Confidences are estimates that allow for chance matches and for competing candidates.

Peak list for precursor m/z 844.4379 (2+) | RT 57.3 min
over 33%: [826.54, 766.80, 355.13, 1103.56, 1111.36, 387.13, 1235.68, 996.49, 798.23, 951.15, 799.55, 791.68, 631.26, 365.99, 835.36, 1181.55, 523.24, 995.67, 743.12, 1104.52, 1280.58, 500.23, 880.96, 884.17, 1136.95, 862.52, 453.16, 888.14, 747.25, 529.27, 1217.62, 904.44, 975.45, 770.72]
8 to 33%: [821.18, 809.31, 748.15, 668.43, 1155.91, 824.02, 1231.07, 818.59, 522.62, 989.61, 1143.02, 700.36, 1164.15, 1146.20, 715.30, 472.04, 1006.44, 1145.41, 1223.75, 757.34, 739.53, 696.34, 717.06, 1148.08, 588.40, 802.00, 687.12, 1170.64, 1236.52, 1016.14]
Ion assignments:
  355.13 b3-H2O
  387.13 y3
  472.04 b4
  500.23 y4
  696.34 b6-NH3
  715.30 y6
  826.54 b7
  835.36 parent-H2O++
  862.52 y7
  975.45 y8
  1103.56 y9
  1104.52 y9 13C
  1170.64 b10-H2O
First choice: EDQVIQLM[Oxidation]NTIFSK[Label:13C(6)] [0.99]
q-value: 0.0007; Protein: Dolichyl-diphosphooligosaccharide--protein glycosyltransferase subunit 2 (Rpn2, Q9DBG6); Location: 230-243; Species: Mus musculus; Observed mass: 1686.861 Da; Order taken from the database: E1-V4, N9-T10, F12-K14

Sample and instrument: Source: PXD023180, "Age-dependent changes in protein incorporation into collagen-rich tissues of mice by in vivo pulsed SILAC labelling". The biological source of the sample is Mus musculus. Conditions of this sample: treatment: pulsed SILAC heavy lysine diet. Peptides were produced with trypsin as the protease. The technique used to fragment the peptides was CID. Expect fragment mass errors of up to 0.5 m/z.